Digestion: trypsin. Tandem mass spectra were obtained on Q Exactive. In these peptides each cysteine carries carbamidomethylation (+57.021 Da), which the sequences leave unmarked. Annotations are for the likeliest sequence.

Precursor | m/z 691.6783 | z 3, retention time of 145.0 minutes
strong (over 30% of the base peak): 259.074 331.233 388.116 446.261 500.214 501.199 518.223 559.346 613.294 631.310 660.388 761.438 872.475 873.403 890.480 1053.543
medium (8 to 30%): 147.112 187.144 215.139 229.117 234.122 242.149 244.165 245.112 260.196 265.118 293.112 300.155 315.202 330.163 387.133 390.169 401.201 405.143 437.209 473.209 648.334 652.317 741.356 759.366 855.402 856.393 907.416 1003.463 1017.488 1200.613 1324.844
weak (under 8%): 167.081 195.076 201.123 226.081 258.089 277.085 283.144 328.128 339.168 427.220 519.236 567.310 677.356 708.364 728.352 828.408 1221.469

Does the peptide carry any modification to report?
Yes, oxidation on M2.

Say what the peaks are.
147.11 = y(1) | 187.14 = internal TL-CO | 201.12 = internal LD-CO | 215.14 = internal TL | 229.12 = internal LD | 242.15 = internal LQ | 258.09 = b(2)-H2O | 259.07 = b(2)-NH3 | 260.20 = y(2) | 265.12 = internal YE-CO | 277.09 = internal M(ox)E | 293.11 = internal YE | 300.16 = internal LDA | 330.16 = internal TLD | 331.23 = y(3) | 387.13 = b(3)-H2O | 388.12 = b(3)-NH3 | 390.17 = internal M(ox)EL | 401.20 = internal TLDA | 405.14 = b(3) | 446.26 = y(4) | 500.21 = b(4)-H2O | 501.20 = b(4)-NH3 | 518.22 = b(4) | 559.35 = y(5) | 567.31 = b(5)-CH4SO | 613.29 = b(5)-H2O | 631.31 = b(5) | 660.39 = y(6) | 741.36 = b(6)-H2O | 759.37 = b(6) | 761.44 = y(7) | 855.40 = b(7)-H2O | 856.39 = b(7)-NH3 | 872.48 = y(8)-H2O | 873.40 = b(7) | 890.48 = y(8) | 1053.54 = y(9) | 1200.61 = y(10)

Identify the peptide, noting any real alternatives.
- QM(ox)ELLQNFYETTLDALK [99%]

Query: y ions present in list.
y1, y2, y3, y4, y5, y6, y7, y8, y9 and y10.